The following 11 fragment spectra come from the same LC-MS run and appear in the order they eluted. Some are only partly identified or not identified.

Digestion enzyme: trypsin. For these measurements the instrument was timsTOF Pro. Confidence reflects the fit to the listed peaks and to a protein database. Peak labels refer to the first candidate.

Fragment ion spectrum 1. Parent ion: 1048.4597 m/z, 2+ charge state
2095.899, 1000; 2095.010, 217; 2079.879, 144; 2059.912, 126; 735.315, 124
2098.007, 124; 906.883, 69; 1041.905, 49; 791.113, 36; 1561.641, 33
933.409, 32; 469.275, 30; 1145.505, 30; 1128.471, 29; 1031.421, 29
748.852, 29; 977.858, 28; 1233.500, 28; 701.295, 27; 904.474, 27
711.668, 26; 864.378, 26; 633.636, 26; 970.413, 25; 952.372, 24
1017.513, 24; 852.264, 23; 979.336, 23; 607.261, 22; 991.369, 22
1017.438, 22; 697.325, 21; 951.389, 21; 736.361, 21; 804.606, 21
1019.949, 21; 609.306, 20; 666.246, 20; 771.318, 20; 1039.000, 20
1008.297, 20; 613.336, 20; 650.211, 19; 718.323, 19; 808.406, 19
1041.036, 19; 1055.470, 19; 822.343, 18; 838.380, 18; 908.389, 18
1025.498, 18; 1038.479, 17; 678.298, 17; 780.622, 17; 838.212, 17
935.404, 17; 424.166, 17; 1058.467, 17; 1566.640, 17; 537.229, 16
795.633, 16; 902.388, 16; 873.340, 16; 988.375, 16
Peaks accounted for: 607.26 [y5] | 678.30 [y6] | 735.32 [y7] | 1145.51 [y11] | 970.41 [y17++] | 1019.95 [y18++] | 701.30 [b6] | 951.39 [b8] | 1128.47 [y11-NH3] | 771.32 [b7-NH3] | 2095.90 [parent]
Best candidate: GVQQQC[Carbamidomethyl]SYNPAQGAANC[Carbamidomethyl]SR
Confidence in the match: 90%
Neutral mass: 2094.905 Da

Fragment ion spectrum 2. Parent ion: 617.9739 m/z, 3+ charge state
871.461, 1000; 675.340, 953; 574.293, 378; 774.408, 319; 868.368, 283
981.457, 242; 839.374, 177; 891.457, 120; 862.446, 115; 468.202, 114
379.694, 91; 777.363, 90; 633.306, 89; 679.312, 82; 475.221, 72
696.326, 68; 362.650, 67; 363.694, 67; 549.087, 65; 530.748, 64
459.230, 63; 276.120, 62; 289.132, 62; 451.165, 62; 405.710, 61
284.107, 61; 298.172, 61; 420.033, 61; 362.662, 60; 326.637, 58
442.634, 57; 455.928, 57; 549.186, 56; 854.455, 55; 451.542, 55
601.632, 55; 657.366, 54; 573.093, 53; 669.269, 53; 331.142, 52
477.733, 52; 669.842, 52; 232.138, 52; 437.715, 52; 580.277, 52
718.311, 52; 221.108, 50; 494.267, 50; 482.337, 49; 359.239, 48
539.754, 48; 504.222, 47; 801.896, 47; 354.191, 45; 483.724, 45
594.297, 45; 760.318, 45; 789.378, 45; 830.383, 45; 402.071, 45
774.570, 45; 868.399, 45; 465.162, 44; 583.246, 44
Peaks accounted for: 232.14 [y2] | 475.22 [y4] | 574.29 [y5] | 675.34 [y6] | 774.41 [y7] | 871.46 [y8] | 669.84 [y12++] | 868.37 [b8] | 981.46 [b9] | 539.75 [b10++] | 789.38 [y14-NH3++] | 633.31 [b6-H2O] | 530.75 [b10-H2O++] | 580.28 [b11-H2O++] | 801.90 [b15-H2O++] | 830.38 [b16-H2O++] | 331.14 [GC[Carbamidomethyl]L internal] | 468.20 [HGC[Carbamidomethyl]L internal]
Best candidate: GSIQQHGC[Carbamidomethyl]LPVTVNEGR
Confidence in the match: 99%
Neutral mass: 1850.900 Da

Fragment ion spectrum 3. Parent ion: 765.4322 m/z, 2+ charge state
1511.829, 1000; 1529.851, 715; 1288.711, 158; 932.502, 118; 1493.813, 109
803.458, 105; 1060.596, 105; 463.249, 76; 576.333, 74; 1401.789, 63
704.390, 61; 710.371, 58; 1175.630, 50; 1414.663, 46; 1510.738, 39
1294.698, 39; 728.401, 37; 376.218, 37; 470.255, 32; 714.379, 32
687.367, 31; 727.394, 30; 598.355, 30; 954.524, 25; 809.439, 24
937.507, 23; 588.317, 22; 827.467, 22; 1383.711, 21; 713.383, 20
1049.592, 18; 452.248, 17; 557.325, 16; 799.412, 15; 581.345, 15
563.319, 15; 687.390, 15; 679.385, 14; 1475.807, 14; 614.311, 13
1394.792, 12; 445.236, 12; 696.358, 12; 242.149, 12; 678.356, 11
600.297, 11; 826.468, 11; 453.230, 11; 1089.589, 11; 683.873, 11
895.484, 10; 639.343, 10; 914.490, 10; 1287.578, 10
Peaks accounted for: 376.22 [y4] | 463.25 [y5] | 576.33 [y6] | 704.39 [y7] | 803.46 [y8] | 932.50 [y9] | 1060.60 [y10] | 1175.63 [y11] | 588.32 [y11++] | 1288.71 [y12] | 1401.79 [y13] | 242.15 [b2] | 470.26 [b4] | 598.36 [b5] | 727.39 [b6] | 826.47 [b7] | 954.52 [b8] | 445.24 [y5-H2O] | 687.37 [y7-NH3] | 914.49 [y9-H2O] | 452.25 [b4-H2O] | 453.23 [b4-NH3] | 710.37 [b6-NH3] | 809.44 [b7-NH3] | 937.51 [b8-NH3] | 1049.59 [b9-H2O] | 1294.70 [b12-H2O] | 1529.85 [parent]
Best candidate: QLLDKEVQLSGTAK
Confidence in the match: 99%
Protein: Inter-alpha-trypsin inhibitor heavy chain H3-like (LOC110494030, A0A8C7VP41)
Protein positions: 539-552
Neutral mass: 1528.850 Da

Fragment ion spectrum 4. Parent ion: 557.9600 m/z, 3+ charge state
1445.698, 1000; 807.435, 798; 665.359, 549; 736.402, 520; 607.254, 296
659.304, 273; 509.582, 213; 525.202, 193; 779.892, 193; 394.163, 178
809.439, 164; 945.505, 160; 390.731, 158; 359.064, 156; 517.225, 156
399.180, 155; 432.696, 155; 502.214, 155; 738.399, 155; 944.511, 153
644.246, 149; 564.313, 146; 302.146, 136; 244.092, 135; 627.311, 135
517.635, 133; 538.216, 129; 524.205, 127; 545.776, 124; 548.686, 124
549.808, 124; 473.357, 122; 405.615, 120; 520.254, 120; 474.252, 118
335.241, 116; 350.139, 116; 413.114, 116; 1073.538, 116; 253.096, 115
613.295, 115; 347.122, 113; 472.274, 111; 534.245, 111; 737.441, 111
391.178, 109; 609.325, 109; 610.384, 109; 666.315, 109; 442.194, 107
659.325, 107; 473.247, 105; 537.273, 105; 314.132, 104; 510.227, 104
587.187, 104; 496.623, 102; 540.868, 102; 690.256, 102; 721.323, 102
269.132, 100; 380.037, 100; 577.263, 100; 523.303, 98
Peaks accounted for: 564.31 [y4] | 665.36 [y5] | 736.40 [y6] | 807.44 [y7] | 1073.54 [y9] | 537.27 [y9++] | 659.30 [y11++] | 1445.70 [y12] | 779.89 [y13++] | 545.78 [b10-H2O++] | 502.21 [KEDE internal]
Best candidate: LLKEDEHAATFLER
Confidence in the match: 99%
Protein: ferroxidase (cp, A0A8K9X9D6)
Protein positions: 48-61
Neutral mass: 1670.858 Da

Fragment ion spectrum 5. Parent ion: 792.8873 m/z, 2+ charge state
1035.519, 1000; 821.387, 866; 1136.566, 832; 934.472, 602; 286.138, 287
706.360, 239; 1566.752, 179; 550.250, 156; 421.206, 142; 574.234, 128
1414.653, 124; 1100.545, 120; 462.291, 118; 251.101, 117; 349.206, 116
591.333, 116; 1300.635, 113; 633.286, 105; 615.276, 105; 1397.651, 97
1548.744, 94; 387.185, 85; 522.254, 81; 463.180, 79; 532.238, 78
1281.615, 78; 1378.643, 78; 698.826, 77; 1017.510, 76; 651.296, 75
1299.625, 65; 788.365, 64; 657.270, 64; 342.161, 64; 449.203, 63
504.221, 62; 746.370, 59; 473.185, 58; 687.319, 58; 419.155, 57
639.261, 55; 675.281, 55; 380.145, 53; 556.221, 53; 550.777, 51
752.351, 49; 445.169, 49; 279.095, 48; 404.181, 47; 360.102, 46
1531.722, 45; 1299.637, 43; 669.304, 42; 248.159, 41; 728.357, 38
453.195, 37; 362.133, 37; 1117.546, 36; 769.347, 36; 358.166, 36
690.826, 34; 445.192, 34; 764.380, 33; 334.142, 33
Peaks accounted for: 248.16 [y2] | 349.21 [y3] | 462.29 [y4] | 591.33 [y5] | 706.36 [y6] | 821.39 [y7] | 934.47 [y8] | 1035.52 [y9] | 1136.57 [y10] | 1299.64 [y11] | 1414.65 [y12] | 286.14 [b3] | 449.20 [b4] | 550.25 [b5] | 651.30 [b6] | 764.38 [b7] | 1017.51 [y9-H2O] | 1281.62 [y11-H2O] | 698.83 [y12-H2O++] | 532.24 [b5-H2O] | 633.29 [b6-H2O] | 746.37 [b7-H2O] | 421.21 [a4] | 522.25 [a5] | 251.10 [DY-CO internal] | 279.10 [DY internal] | 360.10 [DDE internal] | 362.13 [DYT-H2O internal] | 380.15 [DYT internal] | 445.19 [TIDD internal] | 473.19 [IDDE internal]
Best candidate: GLDYTTIDDEITTK
Confidence in the match: 99%
Neutral mass: 1583.760 Da

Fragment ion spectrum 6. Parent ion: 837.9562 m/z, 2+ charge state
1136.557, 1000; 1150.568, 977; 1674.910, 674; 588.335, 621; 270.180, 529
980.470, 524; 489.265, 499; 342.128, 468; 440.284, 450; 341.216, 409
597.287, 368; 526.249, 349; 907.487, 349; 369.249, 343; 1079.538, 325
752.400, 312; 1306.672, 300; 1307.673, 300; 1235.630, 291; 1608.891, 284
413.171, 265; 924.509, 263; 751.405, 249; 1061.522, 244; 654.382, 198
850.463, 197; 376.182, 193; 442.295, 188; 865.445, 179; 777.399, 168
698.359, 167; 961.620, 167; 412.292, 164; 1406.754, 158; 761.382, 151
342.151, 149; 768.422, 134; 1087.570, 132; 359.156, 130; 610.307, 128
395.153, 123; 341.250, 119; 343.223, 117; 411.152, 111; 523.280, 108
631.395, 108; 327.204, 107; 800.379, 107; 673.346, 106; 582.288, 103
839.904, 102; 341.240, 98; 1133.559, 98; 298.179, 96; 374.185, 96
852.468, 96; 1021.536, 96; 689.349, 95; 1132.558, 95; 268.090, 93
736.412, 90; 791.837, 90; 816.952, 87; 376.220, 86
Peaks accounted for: 376.18 [y3] | 489.27 [y4] | 588.34 [y5] | 751.41 [y6] | 850.46 [y7] | 907.49 [y8] | 1021.54 [y9] | 1136.56 [y10] | 1235.63 [y11] | 1306.67 [y12] | 270.18 [b3] | 369.25 [b4] | 440.28 [b5] | 654.38 [b7] | 768.42 [b8] | 924.51 [b10] | 1087.57 [b11] | 359.16 [y3-NH3] | 412.29 [a5] | 1674.91 [parent] | 327.20 [VLN internal] | 341.22 [GLVA internal] | 376.22 [YVL internal] | 1307.67 [y12 13C]
Best candidate: VGLVAVDNGVYVLNDK
Confidence in the match: 99%
Neutral mass: 1673.898 Da

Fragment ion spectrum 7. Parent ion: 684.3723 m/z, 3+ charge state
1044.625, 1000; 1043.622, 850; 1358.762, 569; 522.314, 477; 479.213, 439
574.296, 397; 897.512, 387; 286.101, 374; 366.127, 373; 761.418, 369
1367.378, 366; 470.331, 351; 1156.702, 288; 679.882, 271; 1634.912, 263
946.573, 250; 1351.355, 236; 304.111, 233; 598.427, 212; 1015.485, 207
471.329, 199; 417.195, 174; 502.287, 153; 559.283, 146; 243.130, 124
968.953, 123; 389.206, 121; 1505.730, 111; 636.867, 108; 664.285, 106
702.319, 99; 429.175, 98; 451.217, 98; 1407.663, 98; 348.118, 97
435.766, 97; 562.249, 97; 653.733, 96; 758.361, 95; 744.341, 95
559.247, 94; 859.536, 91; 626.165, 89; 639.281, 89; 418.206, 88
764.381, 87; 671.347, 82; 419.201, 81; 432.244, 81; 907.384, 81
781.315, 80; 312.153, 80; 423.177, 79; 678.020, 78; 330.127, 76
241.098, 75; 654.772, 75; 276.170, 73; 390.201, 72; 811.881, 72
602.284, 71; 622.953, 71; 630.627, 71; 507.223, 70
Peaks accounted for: 470.33 [y4] | 598.43 [y5] | 859.54 [y7] | 946.57 [y8] | 1043.62 [y9] | 522.31 [y9++] | 1156.70 [y10] | 1358.76 [y12] | 679.88 [y12++] | 761.42 [y13++] | 1634.91 [y14] | 304.11 [b3] | 417.20 [b4] | 286.10 [b3-H2O] | 348.12 [YSD-H2O internal] | 366.13 [YSD internal] | 479.21 [LYSD internal] | 574.30 [PSNFK internal] | 671.35 [PSNFKP internal] | 1044.63 [y9 13C]
Best candidate: SSEILYSDLPSNFKPIIK
Confidence in the match: 50%
Alternatives: SSEIIYSDLPSNFKPIIK (50%)
Neutral mass: 2050.095 Da

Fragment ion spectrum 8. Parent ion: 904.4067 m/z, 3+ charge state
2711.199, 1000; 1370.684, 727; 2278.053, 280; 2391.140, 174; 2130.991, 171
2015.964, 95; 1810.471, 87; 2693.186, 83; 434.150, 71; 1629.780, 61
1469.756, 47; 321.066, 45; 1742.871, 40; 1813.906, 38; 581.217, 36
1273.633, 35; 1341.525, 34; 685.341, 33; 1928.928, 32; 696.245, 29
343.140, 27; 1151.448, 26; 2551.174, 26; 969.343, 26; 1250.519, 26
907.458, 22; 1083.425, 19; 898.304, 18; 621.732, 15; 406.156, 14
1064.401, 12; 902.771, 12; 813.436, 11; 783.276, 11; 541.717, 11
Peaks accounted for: 685.34 [y6] | 813.44 [y7] | 1273.63 [y11] | 1370.68 [y12] | 1469.76 [y13] | 1629.78 [y14] | 1742.87 [y15] | 1813.91 [y16] | 907.46 [y16++] | 1928.93 [y17] | 2015.96 [y18] | 2130.99 [y19] | 2278.05 [y20] | 2391.14 [y21] | 2551.17 [y22] | 321.07 [b2] | 434.15 [b3] | 581.22 [b4] | 696.25 [b5] | 783.28 [b6] | 898.30 [b7] | 969.34 [b8] | 1341.53 [b11] | 406.16 [a3] | 2711.20 [parent]
Best candidate: C[Carbamidomethyl]C[Carbamidomethyl]IFDSDALC[Carbamidomethyl]VPPDFTKPGVC[Carbamidomethyl]PR
Confidence in the match: 99%
Neutral mass: 2710.198 Da

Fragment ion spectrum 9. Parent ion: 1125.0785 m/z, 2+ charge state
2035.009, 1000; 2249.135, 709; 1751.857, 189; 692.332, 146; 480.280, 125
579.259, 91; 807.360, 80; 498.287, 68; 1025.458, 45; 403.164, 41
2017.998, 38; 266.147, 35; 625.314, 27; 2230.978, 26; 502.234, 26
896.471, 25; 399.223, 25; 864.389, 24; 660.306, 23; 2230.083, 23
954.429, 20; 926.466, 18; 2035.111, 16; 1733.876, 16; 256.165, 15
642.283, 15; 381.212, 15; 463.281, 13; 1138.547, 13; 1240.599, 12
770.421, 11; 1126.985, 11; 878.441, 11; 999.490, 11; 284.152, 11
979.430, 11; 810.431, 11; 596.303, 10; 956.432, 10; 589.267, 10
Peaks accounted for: 692.33 [y6] | 807.36 [y7] | 954.43 [y8] | 1025.46 [y9] | 1138.55 [y10] | 1751.86 [y17] | 2035.01 [y20] | 399.22 [b4] | 498.29 [b5] | 810.43 [b9] | 2018.00 [b20] | 381.21 [b4-H2O] | 480.28 [b5-H2O] | 2249.14 [parent]
Best candidate: TIPSVPAGSSLTLAFDPSFEGR
Confidence in the match: 90%
Neutral mass: 2248.142 Da
Likely also present: DMGVVSAFGDSADFSAISEDTK [z=2] - 403.16 [b4] | 502.23 [b5] | 579.26 [y5] | 864.39 [b9]

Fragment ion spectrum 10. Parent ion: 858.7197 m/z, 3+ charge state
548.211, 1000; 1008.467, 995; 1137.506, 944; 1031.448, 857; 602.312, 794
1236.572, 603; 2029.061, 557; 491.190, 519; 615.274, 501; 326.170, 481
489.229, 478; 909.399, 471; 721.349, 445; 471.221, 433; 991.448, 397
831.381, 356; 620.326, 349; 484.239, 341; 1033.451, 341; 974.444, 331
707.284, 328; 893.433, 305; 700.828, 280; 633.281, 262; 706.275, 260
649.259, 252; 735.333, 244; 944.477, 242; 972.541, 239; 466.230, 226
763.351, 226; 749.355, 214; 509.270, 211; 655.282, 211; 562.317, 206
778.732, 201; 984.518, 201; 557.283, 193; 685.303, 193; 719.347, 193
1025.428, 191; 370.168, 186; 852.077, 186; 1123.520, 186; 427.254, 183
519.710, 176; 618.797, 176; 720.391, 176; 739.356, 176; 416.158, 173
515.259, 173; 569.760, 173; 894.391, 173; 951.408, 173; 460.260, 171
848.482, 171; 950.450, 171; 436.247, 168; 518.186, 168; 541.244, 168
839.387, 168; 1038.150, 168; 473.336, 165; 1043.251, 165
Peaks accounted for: 491.19 [y4] | 548.21 [y5] | 649.26 [y6] | 706.28 [y7] | 1031.45 [y10] | 620.33 [b5] | 909.40 [b7] | 1008.47 [b8] | 1137.51 [b9] | 1236.57 [b10] | 489.23 [b4-H2O] | 602.31 [b5-H2O] | 326.17 [PLD internal] | 416.16 [GPTC[Carbamidomethyl] internal] | 484.24 [PLDGT internal] | 518.19 [C[Carbamidomethyl]EVE internal]
Best candidate: EYLTLC[Carbamidomethyl]EVEVYGSPLDGTGPTC[Carbamidomethyl]N
Confidence in the match: 90%
Neutral mass: 2573.137 Da

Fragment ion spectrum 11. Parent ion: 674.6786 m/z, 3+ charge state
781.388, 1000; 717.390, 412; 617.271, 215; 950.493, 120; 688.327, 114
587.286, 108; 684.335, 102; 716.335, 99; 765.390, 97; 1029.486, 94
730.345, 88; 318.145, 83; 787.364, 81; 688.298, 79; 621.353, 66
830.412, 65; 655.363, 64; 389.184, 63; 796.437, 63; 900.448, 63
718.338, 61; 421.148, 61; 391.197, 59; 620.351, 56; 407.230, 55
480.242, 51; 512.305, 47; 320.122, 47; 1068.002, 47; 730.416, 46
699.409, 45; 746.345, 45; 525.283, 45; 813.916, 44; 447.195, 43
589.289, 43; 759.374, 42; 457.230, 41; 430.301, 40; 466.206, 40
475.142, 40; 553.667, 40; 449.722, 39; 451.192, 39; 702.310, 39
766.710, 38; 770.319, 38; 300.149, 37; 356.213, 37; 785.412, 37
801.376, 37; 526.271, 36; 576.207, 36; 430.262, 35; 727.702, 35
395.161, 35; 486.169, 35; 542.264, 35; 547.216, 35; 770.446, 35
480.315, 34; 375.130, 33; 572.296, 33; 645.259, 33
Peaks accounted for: 480.24 [y4] | 684.34 [y6] | 781.39 [y7] | 391.20 [y7++] | 688.30 [b6] | 787.36 [b7] | 900.45 [b8] | 1029.49 [b9] | 717.39 [y7-CH4SO] | 375.13 [VC[Carbamidomethyl]D internal] | 457.23 [DVIE internal]
Best candidate: AELVC[Carbamidomethyl]DVIELVPGFM[Oxidation]SVK
Confidence in the match: 90%
Protein: Ig-like domain-containing protein (A0A8C7NK04)
Protein positions: 359-376
Neutral mass: 2021.014 Da